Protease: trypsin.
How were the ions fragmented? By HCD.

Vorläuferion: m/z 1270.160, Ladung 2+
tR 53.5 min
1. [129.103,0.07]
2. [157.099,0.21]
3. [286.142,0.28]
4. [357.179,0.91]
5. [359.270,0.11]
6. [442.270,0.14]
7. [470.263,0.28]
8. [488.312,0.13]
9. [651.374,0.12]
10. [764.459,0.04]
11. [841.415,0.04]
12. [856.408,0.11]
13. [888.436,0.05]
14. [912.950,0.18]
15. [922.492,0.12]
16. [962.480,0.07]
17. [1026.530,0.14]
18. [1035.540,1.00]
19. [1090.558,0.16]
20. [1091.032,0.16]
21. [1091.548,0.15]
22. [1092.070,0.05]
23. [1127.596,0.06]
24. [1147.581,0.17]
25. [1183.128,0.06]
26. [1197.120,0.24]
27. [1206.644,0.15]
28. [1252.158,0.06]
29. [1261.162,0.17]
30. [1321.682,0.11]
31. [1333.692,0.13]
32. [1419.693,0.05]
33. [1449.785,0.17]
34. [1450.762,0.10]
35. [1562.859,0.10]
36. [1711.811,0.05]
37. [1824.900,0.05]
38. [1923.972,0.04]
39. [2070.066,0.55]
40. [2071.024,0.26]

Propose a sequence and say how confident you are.
1. GVEAIPEGSHIKDNEQALYELVK (prob. 90%)

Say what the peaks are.
a2 = 129.103; b2 = 157.099; b3 = 286.142; b4 = 357.179; y3 = 359.270; a5 = 442.270; b5 = 470.263; y4 = 488.312; y5 = 651.374; y6 = 764.459; b17^2+ = 888.436; y16^2+ = 922.492; y18-18^2+ = 1026.530; y18^2+ = 1035.540; b11 = 1090.558; b20^2+ = 1091.032; y19^2+ = 1092.070; y20^2+ = 1127.596; b21^2+ = 1147.581; y21-18^2+ = 1183.128; b22^2+ = 1197.120; y10 = 1206.644; precursor-18^2+ = 1261.162; y11 = 1321.682; b13 = 1333.692; y12 = 1449.785; y13 = 1562.859; y18 = 2070.066